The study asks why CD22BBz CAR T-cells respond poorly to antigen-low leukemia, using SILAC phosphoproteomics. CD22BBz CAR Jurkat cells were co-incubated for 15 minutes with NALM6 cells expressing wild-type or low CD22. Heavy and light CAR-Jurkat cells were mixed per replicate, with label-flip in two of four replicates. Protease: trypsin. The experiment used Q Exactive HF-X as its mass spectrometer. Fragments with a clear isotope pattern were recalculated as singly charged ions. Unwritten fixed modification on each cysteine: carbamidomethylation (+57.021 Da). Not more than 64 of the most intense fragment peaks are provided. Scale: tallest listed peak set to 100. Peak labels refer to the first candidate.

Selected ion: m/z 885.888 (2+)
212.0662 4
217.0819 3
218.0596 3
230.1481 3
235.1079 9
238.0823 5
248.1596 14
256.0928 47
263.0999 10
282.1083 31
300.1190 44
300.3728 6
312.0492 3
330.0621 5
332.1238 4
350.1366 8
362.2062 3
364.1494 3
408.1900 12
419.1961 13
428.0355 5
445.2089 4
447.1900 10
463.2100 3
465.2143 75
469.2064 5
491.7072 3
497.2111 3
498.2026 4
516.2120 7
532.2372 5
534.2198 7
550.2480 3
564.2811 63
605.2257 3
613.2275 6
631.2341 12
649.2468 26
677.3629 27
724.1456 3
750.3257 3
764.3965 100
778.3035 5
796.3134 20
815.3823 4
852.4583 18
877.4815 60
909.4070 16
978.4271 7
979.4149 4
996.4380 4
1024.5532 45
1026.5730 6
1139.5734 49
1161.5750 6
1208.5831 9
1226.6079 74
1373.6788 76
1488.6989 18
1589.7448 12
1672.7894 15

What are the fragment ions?
y(2)+ +TK 248.1596
y(3)+ +C 408.1900
y(4)+ +G 465.2143
y(5)+ +V 564.2811
y(6)+ +I 677.3629
y(7)+ +S 764.3965
y(8)+ +L 877.4815
y(9)+ +F 1024.5532
y(10)+ +D 1139.5734
y(11)+ +S 1226.6079
y(12)+ +F 1373.6788
y(13)+ +D 1488.6989
y(14)+ +T 1589.7448
y(2)-H2O+ 230.1481
b(3)-H3PO4+ 300.1190
b(4)-H3PO4+ 447.1900
b(5)-H3PO4+ 534.2198
b(6)-H3PO4+ 649.2468
b(7)-H3PO4+ 796.3134
b(8)-H3PO4+ 909.4070
b(9)-H3PO4+ 996.4380
b(11)-H3PO4+ 1208.5831
TD internal 217.0819
GC internal 218.0596
FS internal 235.1079
DF internal 263.0999
DFS-H2O internal 332.1238
DFS internal 350.1366
TDF internal 364.1494

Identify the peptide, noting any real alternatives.
T[Phospho]TDFSDFLSIVGCTK, strong, 90%; else TT[Phospho]DFSDFLSIVGCTK, very weak, 10%
The site of the modification is ambiguous.

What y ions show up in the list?
y2, y3, y4, y5, y6, y7, y8, y9, y10, y11, y12, y13 and y14.

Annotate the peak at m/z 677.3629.
For m/z 677.3629, the assignment is y(6)+: the last 6 residues (IVGCTK), charge 1+.

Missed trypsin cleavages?
Missed sites: 0.